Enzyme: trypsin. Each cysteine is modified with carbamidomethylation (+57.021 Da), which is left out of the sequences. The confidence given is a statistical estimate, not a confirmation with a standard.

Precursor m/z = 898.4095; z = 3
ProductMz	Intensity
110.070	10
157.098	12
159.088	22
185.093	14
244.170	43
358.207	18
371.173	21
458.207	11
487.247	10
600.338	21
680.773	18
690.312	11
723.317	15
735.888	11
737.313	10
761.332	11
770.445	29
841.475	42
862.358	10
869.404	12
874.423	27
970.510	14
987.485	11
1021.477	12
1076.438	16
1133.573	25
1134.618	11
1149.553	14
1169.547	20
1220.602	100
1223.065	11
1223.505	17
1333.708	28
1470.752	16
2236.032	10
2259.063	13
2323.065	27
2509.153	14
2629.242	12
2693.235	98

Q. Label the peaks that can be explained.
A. y2 at 244.170, y3 at 358.207, y4 at 487.247, y5 at 600.338, y7 at 770.445, y8 at 841.475, y9 at 970.510, y10 at 1133.573, y11 at 1220.602, y12 at 1333.708, y13 at 1470.752, y13++ at 735.888, y17++ at 987.485, y19 at 2236.032, y20 at 2323.065, y21 at 2509.153, y22+++ at 869.404, b2 at 185.093, b3 at 371.173, b4 at 458.207, b9 at 1076.438, b11++ at 680.773, b12++ at 737.313, b14++ at 862.358, y20-CH4SO at 2259.063, a2 at 157.098, precursor at 2693.235, imm. H at 110.070

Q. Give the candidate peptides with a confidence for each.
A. SPWSM[Oxidation]DENLM[Oxidation]HISYEAGILENPK - 99%